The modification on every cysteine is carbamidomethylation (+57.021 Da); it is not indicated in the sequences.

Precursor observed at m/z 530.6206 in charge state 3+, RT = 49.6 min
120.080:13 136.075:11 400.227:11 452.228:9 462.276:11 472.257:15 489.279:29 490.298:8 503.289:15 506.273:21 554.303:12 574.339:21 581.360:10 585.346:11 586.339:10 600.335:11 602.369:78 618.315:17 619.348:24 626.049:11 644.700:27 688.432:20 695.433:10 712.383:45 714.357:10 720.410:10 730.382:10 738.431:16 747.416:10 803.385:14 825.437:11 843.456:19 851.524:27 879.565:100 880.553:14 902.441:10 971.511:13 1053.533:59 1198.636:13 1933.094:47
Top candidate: RIAELEMQLMLSR
How sure: good, 90%
Mods: none; Chemical formula: C67H120N20O20S2; Theoretical neutral mass: 1588.8429 Da; Share of listed intensity explained: 13%; Cleavages seen: 3 of 12; Observed mass: 1588.840 Da
Labelled peaks: 506.273 y4 | 619.348 y5 | 730.382 y6-NH3 | 747.416 y6 | 825.437 b7-H2O | 843.456 b7 | 971.511 b8

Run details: The digesting enzyme was trypsin.